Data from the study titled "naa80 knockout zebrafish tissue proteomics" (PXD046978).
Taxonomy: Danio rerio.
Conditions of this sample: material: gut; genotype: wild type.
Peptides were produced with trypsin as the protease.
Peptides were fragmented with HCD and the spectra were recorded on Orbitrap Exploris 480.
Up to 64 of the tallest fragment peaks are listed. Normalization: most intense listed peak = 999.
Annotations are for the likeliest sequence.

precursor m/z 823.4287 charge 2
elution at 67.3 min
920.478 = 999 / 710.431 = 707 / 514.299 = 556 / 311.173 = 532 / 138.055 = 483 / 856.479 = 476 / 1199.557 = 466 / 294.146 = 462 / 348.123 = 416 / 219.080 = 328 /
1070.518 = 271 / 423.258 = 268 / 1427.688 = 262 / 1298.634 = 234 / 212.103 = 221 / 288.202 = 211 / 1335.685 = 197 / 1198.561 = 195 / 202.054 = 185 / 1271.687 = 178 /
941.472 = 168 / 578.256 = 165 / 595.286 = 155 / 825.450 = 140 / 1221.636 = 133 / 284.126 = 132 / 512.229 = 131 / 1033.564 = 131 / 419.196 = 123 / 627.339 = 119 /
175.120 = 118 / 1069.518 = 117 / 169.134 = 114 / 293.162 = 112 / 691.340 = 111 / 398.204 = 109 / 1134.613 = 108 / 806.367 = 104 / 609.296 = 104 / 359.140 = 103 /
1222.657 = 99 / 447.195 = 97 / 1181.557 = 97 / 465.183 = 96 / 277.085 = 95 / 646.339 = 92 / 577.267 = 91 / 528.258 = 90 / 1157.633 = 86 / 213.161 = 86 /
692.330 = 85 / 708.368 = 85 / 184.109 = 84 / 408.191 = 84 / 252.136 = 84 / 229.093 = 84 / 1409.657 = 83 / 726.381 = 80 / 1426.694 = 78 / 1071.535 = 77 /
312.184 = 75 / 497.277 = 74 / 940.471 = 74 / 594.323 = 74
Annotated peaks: 184.11 a2 | 212.10 b2 | 293.16 b3-H2O | 294.15 y2 | 311.17 b3 | 398.20 int(PVNS) | 408.19 b4-NH3 | 595.29 b6-H2O | 609.30 y5 | 627.34 int(PITSEV) | 646.34 y6-CH4SO | 692.33 y6-H2O | 708.37 b7-H2O | 726.38 b7 | 856.48 y8-CH4SO | 920.48 y8 | 1033.56 y9 | 1134.61 y10 | 1221.64 y11 | 1271.69 y12-CH4SO | 1335.69 y12
Assignment: NPVNSTIPITSEVM(ox)K
Assignment confidence: very strong, 99%
Formula: C70H120N18O25S; Theoretical neutral mass: 1644.8393 Da; Matched intensity: 37%; Bond coverage: 8 of 14; Protein match: Malate dehydrogenase (mdh2, Q7T334); Observed mass: 1644.843 Da; Peptide ends: one end was not made by the enzyme; Order not fixed by the main ion series: N1-P2, P8-T10, S11-V13, M14-K15